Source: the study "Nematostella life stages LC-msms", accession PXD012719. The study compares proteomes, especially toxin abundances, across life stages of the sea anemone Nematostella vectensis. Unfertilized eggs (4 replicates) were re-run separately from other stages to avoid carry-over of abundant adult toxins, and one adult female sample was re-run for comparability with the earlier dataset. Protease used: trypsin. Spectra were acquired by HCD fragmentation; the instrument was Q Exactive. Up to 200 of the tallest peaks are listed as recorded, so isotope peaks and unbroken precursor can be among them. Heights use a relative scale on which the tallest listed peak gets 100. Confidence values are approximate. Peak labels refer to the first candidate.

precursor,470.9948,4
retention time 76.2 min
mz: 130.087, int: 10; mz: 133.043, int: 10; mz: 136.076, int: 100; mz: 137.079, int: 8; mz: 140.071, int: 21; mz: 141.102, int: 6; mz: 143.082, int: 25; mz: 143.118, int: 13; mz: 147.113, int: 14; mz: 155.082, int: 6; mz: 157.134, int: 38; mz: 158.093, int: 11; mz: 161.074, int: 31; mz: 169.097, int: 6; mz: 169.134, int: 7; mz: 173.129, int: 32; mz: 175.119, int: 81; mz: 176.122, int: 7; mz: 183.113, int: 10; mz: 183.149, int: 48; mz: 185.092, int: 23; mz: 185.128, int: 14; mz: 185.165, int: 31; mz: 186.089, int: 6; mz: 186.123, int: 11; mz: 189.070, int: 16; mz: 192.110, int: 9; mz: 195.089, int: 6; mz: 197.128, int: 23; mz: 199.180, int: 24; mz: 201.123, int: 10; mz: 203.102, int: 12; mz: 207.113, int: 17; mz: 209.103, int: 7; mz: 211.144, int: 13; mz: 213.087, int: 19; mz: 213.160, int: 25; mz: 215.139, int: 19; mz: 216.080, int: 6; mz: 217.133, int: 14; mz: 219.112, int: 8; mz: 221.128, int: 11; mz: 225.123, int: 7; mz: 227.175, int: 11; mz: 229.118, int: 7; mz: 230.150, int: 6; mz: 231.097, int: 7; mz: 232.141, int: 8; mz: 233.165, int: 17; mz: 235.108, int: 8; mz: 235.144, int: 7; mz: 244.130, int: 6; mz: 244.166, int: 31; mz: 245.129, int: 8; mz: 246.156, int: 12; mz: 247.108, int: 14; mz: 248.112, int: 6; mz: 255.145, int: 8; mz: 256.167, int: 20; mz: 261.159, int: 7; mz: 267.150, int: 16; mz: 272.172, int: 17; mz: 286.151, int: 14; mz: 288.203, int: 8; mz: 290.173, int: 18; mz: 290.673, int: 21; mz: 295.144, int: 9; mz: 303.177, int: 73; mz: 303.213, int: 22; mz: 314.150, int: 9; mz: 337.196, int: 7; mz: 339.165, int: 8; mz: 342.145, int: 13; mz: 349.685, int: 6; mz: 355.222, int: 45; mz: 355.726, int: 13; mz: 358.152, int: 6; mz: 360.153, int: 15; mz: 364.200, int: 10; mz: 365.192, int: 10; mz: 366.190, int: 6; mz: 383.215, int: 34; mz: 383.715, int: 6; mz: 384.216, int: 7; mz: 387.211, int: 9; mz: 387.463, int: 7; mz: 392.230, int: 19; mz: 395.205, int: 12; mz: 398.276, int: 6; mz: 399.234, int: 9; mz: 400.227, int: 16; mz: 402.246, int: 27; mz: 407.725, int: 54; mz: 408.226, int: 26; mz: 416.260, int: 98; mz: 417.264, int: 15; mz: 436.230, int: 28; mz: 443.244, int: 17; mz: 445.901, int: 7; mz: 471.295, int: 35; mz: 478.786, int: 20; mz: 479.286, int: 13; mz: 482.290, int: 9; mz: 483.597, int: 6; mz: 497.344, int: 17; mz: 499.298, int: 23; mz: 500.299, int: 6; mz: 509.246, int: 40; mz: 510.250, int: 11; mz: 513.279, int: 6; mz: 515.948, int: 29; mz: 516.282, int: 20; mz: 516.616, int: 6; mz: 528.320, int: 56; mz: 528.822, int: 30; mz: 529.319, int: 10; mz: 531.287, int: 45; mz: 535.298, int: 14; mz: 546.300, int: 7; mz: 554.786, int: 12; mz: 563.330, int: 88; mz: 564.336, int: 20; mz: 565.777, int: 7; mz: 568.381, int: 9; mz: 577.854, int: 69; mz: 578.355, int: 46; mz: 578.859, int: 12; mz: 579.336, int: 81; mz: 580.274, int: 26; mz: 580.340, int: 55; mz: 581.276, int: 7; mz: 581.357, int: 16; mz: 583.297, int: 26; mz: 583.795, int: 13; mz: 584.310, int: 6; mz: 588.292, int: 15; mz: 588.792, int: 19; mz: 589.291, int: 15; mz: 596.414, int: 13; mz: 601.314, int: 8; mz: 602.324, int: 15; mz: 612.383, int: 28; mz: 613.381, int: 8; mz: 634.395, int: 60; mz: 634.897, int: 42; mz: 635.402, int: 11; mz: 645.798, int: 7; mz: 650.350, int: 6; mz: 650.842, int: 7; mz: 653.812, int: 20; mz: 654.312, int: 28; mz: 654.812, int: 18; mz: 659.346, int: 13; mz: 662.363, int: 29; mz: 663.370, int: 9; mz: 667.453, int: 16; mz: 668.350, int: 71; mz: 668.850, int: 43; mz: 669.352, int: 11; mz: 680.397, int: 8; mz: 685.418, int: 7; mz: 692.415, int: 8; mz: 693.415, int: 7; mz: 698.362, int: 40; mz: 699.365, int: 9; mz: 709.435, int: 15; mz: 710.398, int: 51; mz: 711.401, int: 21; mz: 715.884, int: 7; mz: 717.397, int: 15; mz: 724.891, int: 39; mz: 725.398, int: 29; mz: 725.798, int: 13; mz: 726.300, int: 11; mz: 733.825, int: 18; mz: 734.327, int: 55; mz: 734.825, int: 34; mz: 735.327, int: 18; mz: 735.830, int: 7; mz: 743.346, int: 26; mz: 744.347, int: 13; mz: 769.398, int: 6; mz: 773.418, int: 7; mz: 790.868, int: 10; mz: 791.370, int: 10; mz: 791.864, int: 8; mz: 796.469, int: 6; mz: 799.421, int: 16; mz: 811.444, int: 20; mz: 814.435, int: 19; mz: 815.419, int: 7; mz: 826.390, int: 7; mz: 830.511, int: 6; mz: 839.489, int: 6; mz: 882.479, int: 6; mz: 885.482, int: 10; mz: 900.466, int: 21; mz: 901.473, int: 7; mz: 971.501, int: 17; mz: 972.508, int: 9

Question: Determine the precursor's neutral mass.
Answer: 1879.950 Da = 4 × (m/z − 1.00728).

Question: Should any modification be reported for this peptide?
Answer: No, nothing to report.

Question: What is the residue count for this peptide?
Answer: The peptide is 17 residues long.

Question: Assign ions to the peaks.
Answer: y1 +R = 175.119, y2 +P = 272.172, y3 +Q = 400.227, y4 +V = 499.298, y5 +Y = 662.363, y6 +H = 799.421, y7 +T = 900.466, y8 +A = 971.501, y9++ +H = 554.786, y10++ +G = 583.297, y12++ +GL = 668.350, y12+++ = 445.901, y13++ +L = 724.891, y13+++ = 483.597, y14++ +P = 773.418, y14+++ = 515.948, y14++++ = 387.211, b2 +GM = 189.070, y1-NH3 = 158.093, y2-NH3 = 255.145, y12-H2O++ = 659.346, y13-H2O++ = 715.884, a2 = 161.074, internal GLGH = 365.192, Y immonium = 136.076, Y immonium isotope = 137.079, y1 isotope = 176.122, y14++++ isotope = 387.463, y4 isotope = 500.299, y14+++ isotope = 516.282, y14+++ 2nd isotope = 516.616, y10++ isotope = 583.795, y5 isotope = 663.370, y12++ isotope = 668.850, y12++ 2nd isotope = 669.352, y13++ isotope = 725.398, y7 isotope = 901.473, y8 isotope = 972.508

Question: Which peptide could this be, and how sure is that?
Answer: {"GMFPLGLGHATHYVQPR": "very strong"}